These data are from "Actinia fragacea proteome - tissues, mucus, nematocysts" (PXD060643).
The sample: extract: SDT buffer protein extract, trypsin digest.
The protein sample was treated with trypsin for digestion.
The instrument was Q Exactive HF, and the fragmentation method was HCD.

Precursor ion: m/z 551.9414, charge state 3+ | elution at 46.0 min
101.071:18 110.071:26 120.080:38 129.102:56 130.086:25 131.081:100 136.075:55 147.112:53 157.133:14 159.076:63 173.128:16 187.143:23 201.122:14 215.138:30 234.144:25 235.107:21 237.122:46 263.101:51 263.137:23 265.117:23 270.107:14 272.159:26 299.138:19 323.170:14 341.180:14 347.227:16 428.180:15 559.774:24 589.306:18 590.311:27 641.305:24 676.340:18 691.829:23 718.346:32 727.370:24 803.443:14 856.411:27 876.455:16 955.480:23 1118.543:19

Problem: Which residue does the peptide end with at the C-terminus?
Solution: K = lysine.

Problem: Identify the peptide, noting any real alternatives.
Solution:
1. SALTYYVEHGADLSK (0.99)

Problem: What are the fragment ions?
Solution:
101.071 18 ?
110.071 26 immonium H
120.080 38 ?
129.102 56 y1-H2O
130.086 25 y1-NH3
131.081 100 a2
136.075 55 immonium Y
147.112 53 y1
157.133 14 ?
159.076 63 b2
173.128 16 internal LS-CO
187.143 23 internal LT-CO
201.122 14 internal LS
215.138 30 internal LT
234.144 25 y2
235.107 21 ?
237.122 46 internal TY-CO
263.101 51 ?
263.137 23 internal YV
265.117 23 internal TY
270.107 14 ?
272.159 26 b3
299.138 19 ?
323.170 14 ?
341.180 14 ?
347.227 16 y3
428.180 15 internal TYY
559.774 24 y10++
589.306 18 ?
590.311 27 y6
641.305 24 y11++
676.340 18 ?
691.829 23 y12++
718.346 32 ?
727.370 24 y7
803.443 14 ?
856.411 27 y8
876.455 16 ?
955.480 23 y9
1118.543 19 y10

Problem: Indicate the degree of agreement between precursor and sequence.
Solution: Using the theoretical m/z of 551.9421, one obtains an error of -1.3 ppm.

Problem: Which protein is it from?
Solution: 50 kDa hatching enzyme-like (LOC116286565, A0A6P8GZR6, Actinia tenebrosa), residues 100 to 114.

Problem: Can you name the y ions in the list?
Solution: y1, y2, y3, y6, y7, y8, y9, y10, y11 and y12.